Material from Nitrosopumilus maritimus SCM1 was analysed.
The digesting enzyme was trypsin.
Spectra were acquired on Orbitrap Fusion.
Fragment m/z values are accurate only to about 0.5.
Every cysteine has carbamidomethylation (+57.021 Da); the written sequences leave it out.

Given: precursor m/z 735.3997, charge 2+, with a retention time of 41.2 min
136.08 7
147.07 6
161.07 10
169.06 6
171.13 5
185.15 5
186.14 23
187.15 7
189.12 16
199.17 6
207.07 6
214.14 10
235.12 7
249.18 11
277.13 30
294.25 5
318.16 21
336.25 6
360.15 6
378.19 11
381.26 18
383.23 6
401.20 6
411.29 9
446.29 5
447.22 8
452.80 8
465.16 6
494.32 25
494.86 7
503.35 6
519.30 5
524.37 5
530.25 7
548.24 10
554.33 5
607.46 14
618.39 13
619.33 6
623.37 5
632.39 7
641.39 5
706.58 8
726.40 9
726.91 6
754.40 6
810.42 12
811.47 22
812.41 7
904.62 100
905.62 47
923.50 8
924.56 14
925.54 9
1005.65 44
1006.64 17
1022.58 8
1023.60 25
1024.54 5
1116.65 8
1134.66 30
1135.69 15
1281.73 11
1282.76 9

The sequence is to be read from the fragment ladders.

For precursor m/z 735.3997 and charge 2+: neutral mass 1468.785 Da.

y series from the C-terminal end, starting value H2O + H+ (19.018):
y1 147.07: +128.05 = K/Q
y2 294.25: +147.18 = F
y3 381.26: +87.01 = S
y4 494.32: +113.06 = L/I
y5 607.46: +113.14 = L/I
y6 706.58: +99.12 = V
y8 904.62: +198.04 = possibly P + T, or V + V (order not shown)
y9 1005.65: +101.03 = T
y10 1134.66: +129.01 = E
y11 1281.73: +147.07 = F
Remaining mass between the last y ion and MH+: 188.06 = possibly G + M, or S + T (order not shown)

The b ions, taken from the N-terminus, build up from a proton (1.007):
b2 189.12: +188.11 = possibly G + M, or S + T (order not shown)
b3 336.25: +147.13 = F
b4 465.16: +128.91 = E

What the steps support is (188.11 Da)FET(198.04 Da)VLLSF(K/Q); they leave the rest open. Mass does not tell L from I, so L stands for either.

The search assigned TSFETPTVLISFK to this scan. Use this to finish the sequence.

The gap of 188.11 is TS, calculated 188.080.
The gap of 198.04 is PT, calculated 198.100.
Total: 1468.781 Da calculated, 1468.785 Da from the precursor.

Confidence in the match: almost certain
Explained peaks:
147.07  y1+
161.07  a2+
171.13  b2-H2O+
189.12  b2+
277.13  y2-NH3+
294.25  y2+
318.16  b3-H2O+
336.25  b3+
381.26  y3+
447.22  b4-H2O+
452.80  y8++
465.16  b4+
494.32  y4+
503.35  y9++
548.24  b5-H2O+
607.46  y5+
632.39  y11-H2O++
641.39  y11++
706.58  y6+
726.40  precursor-H2O++
904.62  y8+
905.62  y8+ iso1
1005.65  y9+
1006.64  y9+ iso1
1116.65  y10-H2O+
1134.66  y10+
1135.69  y10+ iso1
1281.73  y11+
1282.76  y11+ iso1